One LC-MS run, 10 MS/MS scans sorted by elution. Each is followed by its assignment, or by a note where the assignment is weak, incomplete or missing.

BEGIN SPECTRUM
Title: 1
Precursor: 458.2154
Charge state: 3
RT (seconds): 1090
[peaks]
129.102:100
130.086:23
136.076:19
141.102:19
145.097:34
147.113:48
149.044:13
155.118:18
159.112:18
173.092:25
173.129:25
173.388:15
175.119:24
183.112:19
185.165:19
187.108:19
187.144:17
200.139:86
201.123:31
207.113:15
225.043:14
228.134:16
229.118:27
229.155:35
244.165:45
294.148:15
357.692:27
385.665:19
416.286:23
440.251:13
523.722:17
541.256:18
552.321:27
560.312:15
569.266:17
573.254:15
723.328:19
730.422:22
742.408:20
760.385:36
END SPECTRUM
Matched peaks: none
What it could be: no reliable match

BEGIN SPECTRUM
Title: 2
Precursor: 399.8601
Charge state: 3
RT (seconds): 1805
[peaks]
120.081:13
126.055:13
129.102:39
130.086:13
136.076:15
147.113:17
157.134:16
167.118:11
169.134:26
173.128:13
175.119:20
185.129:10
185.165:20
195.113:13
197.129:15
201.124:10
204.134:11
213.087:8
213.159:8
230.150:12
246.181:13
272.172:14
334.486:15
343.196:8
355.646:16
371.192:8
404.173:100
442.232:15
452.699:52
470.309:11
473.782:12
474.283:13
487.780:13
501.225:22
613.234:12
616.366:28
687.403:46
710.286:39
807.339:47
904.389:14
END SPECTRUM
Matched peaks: none
What it could be: no peptide assigned

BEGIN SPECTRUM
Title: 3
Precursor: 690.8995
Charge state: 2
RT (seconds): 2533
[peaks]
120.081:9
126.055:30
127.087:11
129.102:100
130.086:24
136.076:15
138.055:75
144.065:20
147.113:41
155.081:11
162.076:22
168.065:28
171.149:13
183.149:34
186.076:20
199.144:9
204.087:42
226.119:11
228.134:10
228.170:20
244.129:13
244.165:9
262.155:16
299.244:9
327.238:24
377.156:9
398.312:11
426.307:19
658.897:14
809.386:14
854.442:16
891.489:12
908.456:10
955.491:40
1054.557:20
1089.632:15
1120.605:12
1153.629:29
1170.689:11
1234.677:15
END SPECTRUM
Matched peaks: none
What it could be: unidentified

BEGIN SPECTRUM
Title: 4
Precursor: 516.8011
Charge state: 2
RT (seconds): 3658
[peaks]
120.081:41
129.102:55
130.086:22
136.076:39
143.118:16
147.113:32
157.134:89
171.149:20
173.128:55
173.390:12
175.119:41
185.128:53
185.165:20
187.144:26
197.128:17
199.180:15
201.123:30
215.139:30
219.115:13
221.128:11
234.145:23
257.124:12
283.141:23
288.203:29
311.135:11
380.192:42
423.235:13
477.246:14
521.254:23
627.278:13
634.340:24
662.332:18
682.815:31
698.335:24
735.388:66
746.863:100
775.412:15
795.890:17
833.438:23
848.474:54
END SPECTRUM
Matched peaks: y1 +K = 147.113; y2 +S = 234.145; y5 +TAD = 521.254; y6 +L = 634.340; y7 +T = 735.388; y8 +I = 848.474; b2 +AI = 185.128; y1-H2O = 129.102; y1-NH3 = 130.086; a2 = 157.134
What it could be:
1) AIITLTADSK (confidence 95%)
Formula: C45H81N11O16 | Calculated monoisotopic mass: 1031.5863 Da | Error: +1.3 ppm | Share of listed intensity explained: 36% | Cleavages seen: 6 of 9 | Order taken from the database: A1-I2, T6-D8

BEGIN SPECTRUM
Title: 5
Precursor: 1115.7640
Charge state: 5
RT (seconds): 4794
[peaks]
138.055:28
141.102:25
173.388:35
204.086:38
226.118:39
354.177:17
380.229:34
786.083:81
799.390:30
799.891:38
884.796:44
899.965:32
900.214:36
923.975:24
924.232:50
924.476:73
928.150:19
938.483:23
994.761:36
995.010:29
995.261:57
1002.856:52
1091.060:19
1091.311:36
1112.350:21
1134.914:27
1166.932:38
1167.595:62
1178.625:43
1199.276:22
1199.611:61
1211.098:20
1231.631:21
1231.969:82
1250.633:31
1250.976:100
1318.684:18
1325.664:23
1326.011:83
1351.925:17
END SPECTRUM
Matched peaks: none
What it could be: no peptide assigned

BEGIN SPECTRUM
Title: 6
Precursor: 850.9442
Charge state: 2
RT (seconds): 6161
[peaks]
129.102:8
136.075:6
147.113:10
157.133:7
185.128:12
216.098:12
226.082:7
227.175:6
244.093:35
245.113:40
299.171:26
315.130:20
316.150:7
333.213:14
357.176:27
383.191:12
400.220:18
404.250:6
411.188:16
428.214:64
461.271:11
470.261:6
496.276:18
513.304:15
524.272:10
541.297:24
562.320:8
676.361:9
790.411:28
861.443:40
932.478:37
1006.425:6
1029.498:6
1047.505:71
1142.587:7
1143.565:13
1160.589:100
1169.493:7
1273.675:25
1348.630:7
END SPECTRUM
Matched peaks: none
What it could be: unidentified

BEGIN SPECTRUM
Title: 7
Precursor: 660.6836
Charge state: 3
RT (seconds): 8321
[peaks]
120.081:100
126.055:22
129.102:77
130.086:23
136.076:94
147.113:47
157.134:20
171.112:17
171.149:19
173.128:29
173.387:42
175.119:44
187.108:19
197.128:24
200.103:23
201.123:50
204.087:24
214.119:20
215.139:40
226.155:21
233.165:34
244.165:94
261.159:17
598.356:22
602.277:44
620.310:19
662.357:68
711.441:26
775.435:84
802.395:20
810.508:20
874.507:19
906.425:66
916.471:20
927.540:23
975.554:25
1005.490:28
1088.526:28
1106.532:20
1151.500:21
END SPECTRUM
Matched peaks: y1 +K = 147.113; y2 +P = 244.165; y6 = 662.357; y7 +L = 775.435; y8 +V = 874.507; y9 +T = 975.554; b8 = 906.425; b9 +V = 1005.490; b10 +T = 1106.532; y1-H2O = 129.102; y1-NH3 = 130.086; y2-H2O = 226.155; y6-CH4SO = 598.356; y7-CH4SO = 711.441; y8-CH4SO = 810.508; b10-H2O = 1088.526; internal GL = 171.112; internal VT-CO = 173.128; internal LT-H2O = 197.128; internal VT = 201.123; internal LT = 215.139; immonium Y = 136.076
What it could be:
1) IKDEYGAEVTVLTM(+15.99)GLPK (confidence 90%)
Formula: C88H146N20O29S | Calculated monoisotopic mass: 1979.0285 Da | Error: +0.2 ppm | Share of listed intensity explained: 63% | Cleavages seen: 7 of 17 | Order taken from the database: I1-E8, T13-L16

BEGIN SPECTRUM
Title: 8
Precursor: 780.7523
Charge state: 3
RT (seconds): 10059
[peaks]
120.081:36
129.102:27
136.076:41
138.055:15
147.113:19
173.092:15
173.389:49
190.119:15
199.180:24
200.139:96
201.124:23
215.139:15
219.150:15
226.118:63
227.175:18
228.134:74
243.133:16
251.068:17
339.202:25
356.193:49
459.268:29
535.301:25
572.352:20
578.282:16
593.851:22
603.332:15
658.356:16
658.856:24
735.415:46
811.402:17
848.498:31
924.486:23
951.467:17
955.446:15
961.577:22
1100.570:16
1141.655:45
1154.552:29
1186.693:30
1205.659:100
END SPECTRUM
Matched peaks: none
What it could be: none found

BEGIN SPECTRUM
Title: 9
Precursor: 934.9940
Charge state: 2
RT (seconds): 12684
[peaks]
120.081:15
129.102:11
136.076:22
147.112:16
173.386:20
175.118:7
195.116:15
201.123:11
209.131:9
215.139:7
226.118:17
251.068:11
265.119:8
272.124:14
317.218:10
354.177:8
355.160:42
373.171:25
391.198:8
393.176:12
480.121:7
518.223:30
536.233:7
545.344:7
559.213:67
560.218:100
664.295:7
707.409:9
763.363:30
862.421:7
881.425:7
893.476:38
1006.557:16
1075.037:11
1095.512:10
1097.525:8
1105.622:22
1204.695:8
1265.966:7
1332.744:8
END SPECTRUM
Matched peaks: none
What it could be: unidentified

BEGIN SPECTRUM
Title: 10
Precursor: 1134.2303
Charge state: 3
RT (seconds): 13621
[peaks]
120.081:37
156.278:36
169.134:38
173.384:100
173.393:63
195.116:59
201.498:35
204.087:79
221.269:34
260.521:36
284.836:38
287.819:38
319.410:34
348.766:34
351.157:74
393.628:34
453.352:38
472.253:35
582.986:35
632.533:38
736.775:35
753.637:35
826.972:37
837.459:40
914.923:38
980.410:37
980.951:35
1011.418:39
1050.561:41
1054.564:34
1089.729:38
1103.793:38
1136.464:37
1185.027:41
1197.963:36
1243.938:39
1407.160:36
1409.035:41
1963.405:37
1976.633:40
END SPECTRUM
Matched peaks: none
What it could be: not identified

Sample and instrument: Sample details: organism: human gut microbiota; material: fecal microbes (stool). The digestion used trypsin. Data were collected with HCD fragmentation on Orbitrap Fusion.